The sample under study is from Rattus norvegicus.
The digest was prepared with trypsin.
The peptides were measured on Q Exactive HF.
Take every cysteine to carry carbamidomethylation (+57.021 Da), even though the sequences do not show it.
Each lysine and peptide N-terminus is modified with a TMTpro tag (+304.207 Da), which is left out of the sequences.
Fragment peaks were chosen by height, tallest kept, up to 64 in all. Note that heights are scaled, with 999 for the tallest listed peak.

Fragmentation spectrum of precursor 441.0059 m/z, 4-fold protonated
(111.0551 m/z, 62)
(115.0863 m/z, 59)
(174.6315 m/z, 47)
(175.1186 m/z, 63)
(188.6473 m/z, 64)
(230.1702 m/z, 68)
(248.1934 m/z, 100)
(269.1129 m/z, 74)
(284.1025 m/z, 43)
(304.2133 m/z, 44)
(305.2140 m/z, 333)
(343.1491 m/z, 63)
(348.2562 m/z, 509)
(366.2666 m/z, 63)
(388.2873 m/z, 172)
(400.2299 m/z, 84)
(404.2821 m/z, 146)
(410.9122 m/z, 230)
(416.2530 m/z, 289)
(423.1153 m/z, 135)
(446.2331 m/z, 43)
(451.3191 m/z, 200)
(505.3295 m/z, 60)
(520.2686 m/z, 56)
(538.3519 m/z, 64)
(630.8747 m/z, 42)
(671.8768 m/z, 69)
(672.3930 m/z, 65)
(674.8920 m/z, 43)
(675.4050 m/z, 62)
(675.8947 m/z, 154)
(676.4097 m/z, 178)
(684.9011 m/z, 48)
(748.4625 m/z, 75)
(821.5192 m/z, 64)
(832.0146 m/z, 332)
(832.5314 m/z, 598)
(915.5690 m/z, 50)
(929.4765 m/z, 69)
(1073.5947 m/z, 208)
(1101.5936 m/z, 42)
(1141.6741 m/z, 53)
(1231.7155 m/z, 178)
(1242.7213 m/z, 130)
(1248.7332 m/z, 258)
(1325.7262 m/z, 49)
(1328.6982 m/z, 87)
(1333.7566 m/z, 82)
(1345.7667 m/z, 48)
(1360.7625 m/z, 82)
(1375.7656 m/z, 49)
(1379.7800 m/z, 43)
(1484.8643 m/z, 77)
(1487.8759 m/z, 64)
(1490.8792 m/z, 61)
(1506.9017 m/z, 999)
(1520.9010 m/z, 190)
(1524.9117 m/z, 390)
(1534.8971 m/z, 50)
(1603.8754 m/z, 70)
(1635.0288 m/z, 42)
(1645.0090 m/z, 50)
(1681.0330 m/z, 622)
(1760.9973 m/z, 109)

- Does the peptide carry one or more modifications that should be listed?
  The answer is yes: phosphorylation on T5.

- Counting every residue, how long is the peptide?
  Its length is 9 residues.

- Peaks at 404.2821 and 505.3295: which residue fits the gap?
  The residue matching the gap of 101.0474 is threonine (T), residue mass 101.0477.

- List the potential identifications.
  VTSRT(ph)PQRK
Probability: 0.98

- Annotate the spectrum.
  [(832.5314, "y4"), (305.2140, "intact tag"), (416.2530, "b5-H3PO4++"), (451.3191, "y1"), (404.2821, "b1"), (1760.9973, "prec"), (748.4625, "b4"), (929.4765, "b5"), (505.3295, "b2"), (915.5690, "y5-H3PO4"), (304.2133, "y2++")]

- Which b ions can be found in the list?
  b1, b2, b4 and b5.

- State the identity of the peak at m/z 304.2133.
  For m/z 304.2133, the assignment is y2++: the last 2 residues (RK), charge 2+.

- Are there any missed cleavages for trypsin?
  2, located after R4 and R8.

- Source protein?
  Serine/arginine repetitive matrix 2 (Srrm2, A0A8I6A2Y2), residues 914 to 922.